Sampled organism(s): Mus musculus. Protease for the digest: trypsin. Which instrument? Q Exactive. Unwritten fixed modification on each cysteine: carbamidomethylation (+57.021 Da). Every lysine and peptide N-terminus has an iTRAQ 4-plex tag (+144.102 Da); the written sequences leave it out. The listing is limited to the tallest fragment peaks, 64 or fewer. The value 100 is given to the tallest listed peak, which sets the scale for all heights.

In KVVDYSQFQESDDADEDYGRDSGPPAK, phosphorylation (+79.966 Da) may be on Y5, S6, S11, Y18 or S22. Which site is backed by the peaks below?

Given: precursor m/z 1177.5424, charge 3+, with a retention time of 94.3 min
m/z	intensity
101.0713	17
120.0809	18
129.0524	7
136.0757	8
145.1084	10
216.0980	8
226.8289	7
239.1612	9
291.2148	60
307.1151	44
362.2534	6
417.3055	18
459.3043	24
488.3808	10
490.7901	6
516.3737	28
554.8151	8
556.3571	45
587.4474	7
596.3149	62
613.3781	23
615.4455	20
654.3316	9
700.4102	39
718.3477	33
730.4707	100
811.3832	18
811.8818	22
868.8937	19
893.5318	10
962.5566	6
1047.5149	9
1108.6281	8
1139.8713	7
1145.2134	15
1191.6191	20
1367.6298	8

S11 is the site: KVVDYSQFQES[Phospho]DDADEDYGRDSGPPAK. The assignment to S11 agrees with b6++ at 490.7901, b7++ at 554.8151 and b7 at 1108.6281, while the assignment to S6 does not. Ion(s) b7++ at 554.8151, b5 at 893.5318 and b7 at 1108.6281: match for S11, no match for Y5. The site that agrees with y10++ at 596.3149, y12++ at 718.3477 and y10 at 1191.6191 is S11 and not Y18.

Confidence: 0.95
Interpreted peaks: y1 = 291.21, y2 = 362.25, y3 = 459.30, y4 = 556.36, y5 = 613.38, y6 = 700.41, y10 = 1191.62, y10++ = 596.31, y12++ = 718.35, y14++ = 811.38, y15++ = 868.89, b1 = 417.31, b2 = 516.37, b3 = 615.45, b4 = 730.47, b5 = 893.53, b6++ = 490.79, b7 = 1108.63, b7++ = 554.82, b6-H2O = 962.56, a2 = 488.38, a3 = 587.45, int SQ = 216.10, immonium Q = 101.07, immonium F = 120.08, immonium Y = 136.08, cleaved tag = 145.11, y14++ iso1 = 811.88